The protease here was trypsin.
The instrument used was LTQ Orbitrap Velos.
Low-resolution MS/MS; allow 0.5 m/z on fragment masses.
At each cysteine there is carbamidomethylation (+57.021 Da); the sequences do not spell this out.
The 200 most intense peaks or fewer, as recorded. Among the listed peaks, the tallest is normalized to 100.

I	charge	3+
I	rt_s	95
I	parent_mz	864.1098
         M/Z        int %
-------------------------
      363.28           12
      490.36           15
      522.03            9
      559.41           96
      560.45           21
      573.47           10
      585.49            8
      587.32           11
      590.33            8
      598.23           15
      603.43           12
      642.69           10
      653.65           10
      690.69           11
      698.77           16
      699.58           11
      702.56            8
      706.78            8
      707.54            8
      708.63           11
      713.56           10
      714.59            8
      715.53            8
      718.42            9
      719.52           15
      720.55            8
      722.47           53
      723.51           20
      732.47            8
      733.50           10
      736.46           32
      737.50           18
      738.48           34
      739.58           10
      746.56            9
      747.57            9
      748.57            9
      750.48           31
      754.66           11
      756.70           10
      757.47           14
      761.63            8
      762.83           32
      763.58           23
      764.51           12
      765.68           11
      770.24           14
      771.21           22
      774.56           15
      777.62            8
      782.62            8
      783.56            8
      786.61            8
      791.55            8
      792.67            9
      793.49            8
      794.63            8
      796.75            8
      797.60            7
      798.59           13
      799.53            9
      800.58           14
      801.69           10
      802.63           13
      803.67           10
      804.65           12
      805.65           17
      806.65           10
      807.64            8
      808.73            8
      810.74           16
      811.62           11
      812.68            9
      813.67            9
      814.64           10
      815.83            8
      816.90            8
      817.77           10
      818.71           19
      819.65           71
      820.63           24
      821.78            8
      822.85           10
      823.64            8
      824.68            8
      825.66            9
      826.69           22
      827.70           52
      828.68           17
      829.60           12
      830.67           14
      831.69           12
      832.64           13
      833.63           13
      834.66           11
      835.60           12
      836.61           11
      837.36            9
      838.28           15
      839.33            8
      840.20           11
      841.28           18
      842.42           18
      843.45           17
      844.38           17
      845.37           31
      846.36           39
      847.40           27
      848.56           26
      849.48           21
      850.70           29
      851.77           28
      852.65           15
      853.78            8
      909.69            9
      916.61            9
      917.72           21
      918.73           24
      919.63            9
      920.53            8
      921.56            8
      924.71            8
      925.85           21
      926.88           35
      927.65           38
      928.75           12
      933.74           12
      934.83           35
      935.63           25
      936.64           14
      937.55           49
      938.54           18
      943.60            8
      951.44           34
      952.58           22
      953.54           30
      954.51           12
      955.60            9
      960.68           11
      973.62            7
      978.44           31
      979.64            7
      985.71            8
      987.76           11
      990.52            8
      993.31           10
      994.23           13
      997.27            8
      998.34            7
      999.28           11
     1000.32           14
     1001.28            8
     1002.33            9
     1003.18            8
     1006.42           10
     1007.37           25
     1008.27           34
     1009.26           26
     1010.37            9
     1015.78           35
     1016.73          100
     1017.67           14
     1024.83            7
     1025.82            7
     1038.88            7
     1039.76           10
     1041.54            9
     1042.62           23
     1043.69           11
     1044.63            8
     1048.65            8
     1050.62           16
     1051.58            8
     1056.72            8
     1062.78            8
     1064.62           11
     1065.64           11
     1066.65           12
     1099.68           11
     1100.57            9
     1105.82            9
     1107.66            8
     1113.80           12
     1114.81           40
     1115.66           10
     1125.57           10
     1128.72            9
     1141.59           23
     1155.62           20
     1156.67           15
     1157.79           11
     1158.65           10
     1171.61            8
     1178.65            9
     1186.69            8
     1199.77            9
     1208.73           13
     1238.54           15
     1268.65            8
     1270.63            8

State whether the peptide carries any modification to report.
Yes, this peptide has oxidation on M7.

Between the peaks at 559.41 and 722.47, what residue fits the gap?
Delta = 163.06; match: tyrosine (Y) (residue mass 163.06).

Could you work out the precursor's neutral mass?
2589.308 Da, calculated as (m/z − 1.00728) × 3.

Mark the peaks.
363.28 -> y3 +STR; 559.41 -> y5 +PV; 722.47 -> y6 +Y; 937.55 -> y8 +SQ; 1050.62 -> y9 +L; 1178.65 -> y10 +Q; 997.27 -> y17++; 842.42 -> b7; 1171.61 -> b10 +SEI; 771.21 -> b13++ +LQQ; 827.70 -> b14++ +L; 934.83 -> b16++ +SQ; 1016.73 -> b17++ +Y; 1114.81 -> b19++ +PV; 560.45 -> y5 iso1; 723.51 -> y6 iso1; 938.54 -> y8 iso1; 1051.58 -> y9 iso1

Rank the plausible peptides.
VDLNRPM(+15.99)SEILQQLSQYPVSTR (confidence 99%)

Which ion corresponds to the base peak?
Identity of m/z 1016.73: b17++ - the first 17 residues (VDLNRPMSEILQQLSQY), charge 2+.

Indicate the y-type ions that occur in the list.
y3, y5, y6, y8, y9, y10 and y17.

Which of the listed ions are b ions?
b7, b10, b13, b14, b16, b17 and b19.

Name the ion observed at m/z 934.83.
m/z: 934.83 | Ion: b16++ | Description: the first 16 residues (VDLNRPMSEILQQLSQ), charge 2+